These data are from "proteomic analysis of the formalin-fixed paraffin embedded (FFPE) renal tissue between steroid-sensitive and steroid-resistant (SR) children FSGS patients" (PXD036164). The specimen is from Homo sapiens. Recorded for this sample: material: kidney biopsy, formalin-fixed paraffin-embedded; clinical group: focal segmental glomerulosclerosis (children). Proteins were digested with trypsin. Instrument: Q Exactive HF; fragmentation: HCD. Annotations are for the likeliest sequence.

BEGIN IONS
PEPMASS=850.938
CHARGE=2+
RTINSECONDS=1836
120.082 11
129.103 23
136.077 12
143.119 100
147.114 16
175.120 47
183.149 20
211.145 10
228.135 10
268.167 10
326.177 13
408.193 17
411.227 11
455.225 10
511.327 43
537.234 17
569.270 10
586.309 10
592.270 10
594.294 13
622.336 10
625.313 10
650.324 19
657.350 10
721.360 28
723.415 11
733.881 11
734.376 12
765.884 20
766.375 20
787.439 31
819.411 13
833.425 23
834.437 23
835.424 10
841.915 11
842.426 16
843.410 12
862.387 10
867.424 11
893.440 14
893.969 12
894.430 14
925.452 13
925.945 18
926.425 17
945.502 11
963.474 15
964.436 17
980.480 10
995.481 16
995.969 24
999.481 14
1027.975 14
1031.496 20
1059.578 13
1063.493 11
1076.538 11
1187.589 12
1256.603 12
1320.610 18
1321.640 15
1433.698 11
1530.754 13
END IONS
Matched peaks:
143.119 a1
721.360 y6
129.103 y1-H2O
834.437 y7
765.884 y13 2+
650.324 y5
1320.610 y11
408.193 y3
537.234 y4
842.426 prec-NH3 2+
147.114 y1
963.474 b8-NH3
594.294 y10-H2O 2+
1530.754 y13
1187.589 y10-H2O
734.376 y13-CH4SO 2+ 13C
1433.698 y12
733.881 y13-CH4SO 2+
841.915 prec-H2O 2+
1076.538 y9
867.424 b7
625.313 b5
268.167 b2
Peptide call: (cam)-LPIDENQLALEM(ox)NK (very likely)
Formula: C72H121N19O26S | Share of listed intensity explained: 41% | Backbone bonds with an ion: 10 of 13 | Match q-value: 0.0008